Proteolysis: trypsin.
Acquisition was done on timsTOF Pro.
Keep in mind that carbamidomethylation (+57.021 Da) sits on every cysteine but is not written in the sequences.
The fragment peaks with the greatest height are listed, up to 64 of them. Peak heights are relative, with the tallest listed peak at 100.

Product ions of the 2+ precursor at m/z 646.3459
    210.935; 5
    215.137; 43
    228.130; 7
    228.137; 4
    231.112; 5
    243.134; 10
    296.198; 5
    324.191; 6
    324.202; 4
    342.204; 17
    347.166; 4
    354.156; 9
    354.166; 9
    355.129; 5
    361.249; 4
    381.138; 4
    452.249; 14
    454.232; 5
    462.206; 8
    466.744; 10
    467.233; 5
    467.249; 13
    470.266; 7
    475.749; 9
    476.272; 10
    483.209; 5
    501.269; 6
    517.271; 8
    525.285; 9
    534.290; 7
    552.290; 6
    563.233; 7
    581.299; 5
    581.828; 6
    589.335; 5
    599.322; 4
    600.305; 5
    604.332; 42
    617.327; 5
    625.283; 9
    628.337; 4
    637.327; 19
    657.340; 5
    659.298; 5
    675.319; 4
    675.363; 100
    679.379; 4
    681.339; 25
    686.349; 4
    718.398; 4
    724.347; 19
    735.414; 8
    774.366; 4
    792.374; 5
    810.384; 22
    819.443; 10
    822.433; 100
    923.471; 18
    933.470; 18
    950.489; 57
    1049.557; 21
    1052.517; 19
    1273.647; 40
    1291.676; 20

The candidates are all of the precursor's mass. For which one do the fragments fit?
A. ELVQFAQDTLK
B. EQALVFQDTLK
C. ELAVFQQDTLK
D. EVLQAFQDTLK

(A)

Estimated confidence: firm, 99%
What each peak is: a2 = 215.137; b2 = 243.134; b3-H2O = 324.191; b3 = 342.204; y3 = 361.249; b4-H2O = 452.249; y8-H2O++ = 466.744; y8-NH3++ = 467.233; b4 = 470.266; y8++ = 475.749; y4 = 476.272; y9++ = 525.285; y10++ = 581.828; a5 = 589.335; b5-H2O = 599.322; b5-NH3 = 600.305; y5 = 604.332; b5 = 617.327; y6 = 675.363; y7 = 822.433; y8-NH3 = 933.470; y8 = 950.489; y9 = 1049.557